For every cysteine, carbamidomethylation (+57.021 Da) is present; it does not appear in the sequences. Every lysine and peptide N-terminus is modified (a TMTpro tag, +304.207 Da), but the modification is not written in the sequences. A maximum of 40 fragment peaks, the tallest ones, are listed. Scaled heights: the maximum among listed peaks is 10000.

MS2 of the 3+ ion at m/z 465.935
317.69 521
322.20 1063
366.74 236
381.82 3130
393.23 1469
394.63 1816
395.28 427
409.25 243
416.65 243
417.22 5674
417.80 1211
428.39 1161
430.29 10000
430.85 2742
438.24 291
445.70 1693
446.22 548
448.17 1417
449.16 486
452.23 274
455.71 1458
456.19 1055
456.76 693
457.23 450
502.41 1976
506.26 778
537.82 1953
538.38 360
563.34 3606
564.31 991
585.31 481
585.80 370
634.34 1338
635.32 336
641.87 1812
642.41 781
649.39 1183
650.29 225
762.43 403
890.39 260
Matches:
  SADALAGLAFR (99%)
PTMs: only the fixed ones; Elemental formula: C56[13C]7H103N15[15N]2O18; Calculated monoisotopic mass: 1394.7843 Da; Share of listed intensity explained: 48%; Bonds covered: 6 of 10; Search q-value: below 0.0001; Species: Streptomyces formicae; Measured neutral mass: 1394.783 Da; Residues the ladder does not order: S1-A4, F10-R11
Identified fragments: 317.69 = y6(2+), 322.20 = y2, 381.82 = b5(2+), 393.23 = y3, 417.22 = b6(2+), 445.70 = b7(2+), 502.41 = b8(2+), 506.26 = y4, 537.82 = b9(2+), 563.34 = y5, 564.31 = y5 iso1, 634.34 = y6, 635.32 = y6 iso1, 649.39 = b4, 650.29 = b4 iso1, 762.43 = b5, 890.39 = b7

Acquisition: The analysed material came from Streptomyces formicae. Conditions of this sample: material: whole-cell biomass; medium: SFM agar; time: 5 days growth. Cleaved with trypsin. The measurements used Orbitrap Eclipse as the mass spectrometer and CID for fragmentation. The fragment scans are low resolution (about ±0.5 m/z).